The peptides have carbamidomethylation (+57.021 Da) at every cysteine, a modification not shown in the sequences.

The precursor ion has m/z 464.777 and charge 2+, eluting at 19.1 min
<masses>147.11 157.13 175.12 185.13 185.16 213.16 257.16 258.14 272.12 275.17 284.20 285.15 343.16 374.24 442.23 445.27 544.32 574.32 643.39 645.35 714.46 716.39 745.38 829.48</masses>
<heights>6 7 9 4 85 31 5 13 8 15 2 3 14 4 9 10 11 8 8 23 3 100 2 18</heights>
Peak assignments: {"147.11": "y1", "157.13": "int. LA-CO", "185.13": "int. LA", "185.16": "a2", "213.16": "b2", "257.16": "y2-H2O", "258.14": "y2-NH3", "272.12": "int. AAE", "275.17": "y2", "284.20": "b3", "343.16": "int. AAEA", "374.24": "y3", "445.27": "y4", "574.32": "y5", "645.35": "y6", "716.39": "y7", "829.48": "y8"}
Sequence: VLAAEAVQK, almost certain, 99%
PTMs: none
Theoretical neutral mass: 927.5389 Da
Intensity explained: 89%
Bonds covered: 8 of 8
Measured neutral mass: 927.539 Da
Residues whose order the peaks leave open: none

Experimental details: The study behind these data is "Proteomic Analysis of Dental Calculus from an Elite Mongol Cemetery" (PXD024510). The proteins underwent trypsin digestion. MS used: Q Exactive.